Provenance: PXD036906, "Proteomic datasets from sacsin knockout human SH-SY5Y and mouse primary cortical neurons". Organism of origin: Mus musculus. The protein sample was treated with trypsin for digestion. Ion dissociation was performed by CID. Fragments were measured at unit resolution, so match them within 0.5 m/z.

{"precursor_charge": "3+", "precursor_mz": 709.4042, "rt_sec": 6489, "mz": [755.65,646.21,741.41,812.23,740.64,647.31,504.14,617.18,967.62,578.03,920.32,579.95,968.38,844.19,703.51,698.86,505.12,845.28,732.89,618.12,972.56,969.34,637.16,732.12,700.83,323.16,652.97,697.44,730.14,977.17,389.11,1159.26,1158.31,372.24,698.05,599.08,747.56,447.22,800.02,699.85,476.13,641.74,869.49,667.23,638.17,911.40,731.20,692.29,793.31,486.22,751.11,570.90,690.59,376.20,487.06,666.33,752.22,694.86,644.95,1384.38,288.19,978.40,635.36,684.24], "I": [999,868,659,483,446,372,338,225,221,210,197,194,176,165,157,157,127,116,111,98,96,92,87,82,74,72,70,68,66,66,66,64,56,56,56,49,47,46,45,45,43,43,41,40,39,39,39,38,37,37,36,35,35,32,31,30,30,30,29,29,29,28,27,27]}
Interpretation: (tmt)-FVGLPPQWQNILDTLR [99%]
Chemical formula: C97[13C]4H157N24[15N]O25
Theoretical neutral mass: 2125.1887 Da
Cleavages seen: 11 of 15
From protein: Serine/threonine-protein kinase PAK 6 (Pak6, Q3ULB5)
Organism: Mus musculus
Observed mass: 2125.191 Da
Order not shown by the fragments: F1-V2, G3-L4, P6-Q7, L15-R16
Fragment matches: 755.65 = b11^2, 646.21 = b4, 812.23 = b12^2, 740.64 = y12^2, 647.31 = b4 isotope, 504.14 = y4, 617.18 = y5, 967.62 = b15-18^2, 578.03 = b8^2, 920.32 = b14^2, 579.95 = y9^2, 844.19 = y7, 703.51 = precursor-18^3, 698.86 = b10^2, 505.12 = y4 isotope, 845.28 = y7 isotope, 618.12 = y5 isotope, 972.56 = y8, 730.14 = y6, 389.11 = y3, 476.13 = b2, 641.74 = b9^2, 869.49 = b13^2, 731.20 = y6 isotope, 692.29 = y11^2, 288.19 = y2